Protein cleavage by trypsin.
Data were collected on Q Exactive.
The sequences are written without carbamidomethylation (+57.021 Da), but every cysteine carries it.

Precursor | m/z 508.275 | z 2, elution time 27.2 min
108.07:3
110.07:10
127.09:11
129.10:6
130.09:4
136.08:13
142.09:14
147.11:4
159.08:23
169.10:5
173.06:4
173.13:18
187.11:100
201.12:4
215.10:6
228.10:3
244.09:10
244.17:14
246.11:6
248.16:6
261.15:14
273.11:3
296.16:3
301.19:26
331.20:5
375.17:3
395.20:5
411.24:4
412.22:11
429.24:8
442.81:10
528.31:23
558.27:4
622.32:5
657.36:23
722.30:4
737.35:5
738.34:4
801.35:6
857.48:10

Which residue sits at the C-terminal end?
Lysine [K].

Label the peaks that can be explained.
129.10 = y1-18, 130.09 = y1-17, 147.11 = y1, 159.08 = b2, 228.10 = b3-18, 244.17 = y2, 246.11 = b3, 301.19 = y3, 411.24 = y4-18, 412.22 = y4-17, 429.24 = y4, 528.31 = y5, 657.36 = y6, 857.48 = y8

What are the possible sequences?
TGSLEVQGPK
Confidence: 0.99
Also possible: none close